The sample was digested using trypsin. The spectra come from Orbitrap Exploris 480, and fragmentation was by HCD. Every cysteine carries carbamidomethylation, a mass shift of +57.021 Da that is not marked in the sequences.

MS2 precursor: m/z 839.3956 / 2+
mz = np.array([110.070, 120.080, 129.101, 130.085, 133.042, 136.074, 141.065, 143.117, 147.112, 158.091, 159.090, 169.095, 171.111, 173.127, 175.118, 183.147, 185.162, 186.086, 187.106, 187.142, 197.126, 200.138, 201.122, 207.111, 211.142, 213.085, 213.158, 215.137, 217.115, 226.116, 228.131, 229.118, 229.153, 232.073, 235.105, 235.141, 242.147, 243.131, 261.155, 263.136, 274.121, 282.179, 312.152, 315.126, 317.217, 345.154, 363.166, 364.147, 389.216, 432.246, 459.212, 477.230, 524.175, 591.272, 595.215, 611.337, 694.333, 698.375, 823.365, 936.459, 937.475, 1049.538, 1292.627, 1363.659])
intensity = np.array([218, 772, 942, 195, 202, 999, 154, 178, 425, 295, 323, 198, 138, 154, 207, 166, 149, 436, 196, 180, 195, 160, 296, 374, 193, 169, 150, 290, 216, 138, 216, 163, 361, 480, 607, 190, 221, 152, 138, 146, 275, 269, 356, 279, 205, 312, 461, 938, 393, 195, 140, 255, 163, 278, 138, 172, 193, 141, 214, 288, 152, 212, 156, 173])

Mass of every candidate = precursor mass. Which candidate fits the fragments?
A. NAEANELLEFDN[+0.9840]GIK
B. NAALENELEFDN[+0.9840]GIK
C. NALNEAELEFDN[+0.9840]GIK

(A)
b and y ions matched: 10 for A, 6 for B and 6 for C.

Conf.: probable, 90%
Interpreted peaks:
y1-H2O: 129.101
immonium F: 120.080
b2: 186.086
y1: 147.112
a2: 158.091
y8: 936.459
b3: 315.126
y7: 823.365
y9: 1049.538
y3: 317.217
y1-NH3: 130.085
y4: 432.246
y6: 694.333
y12: 1363.659
y11: 1292.627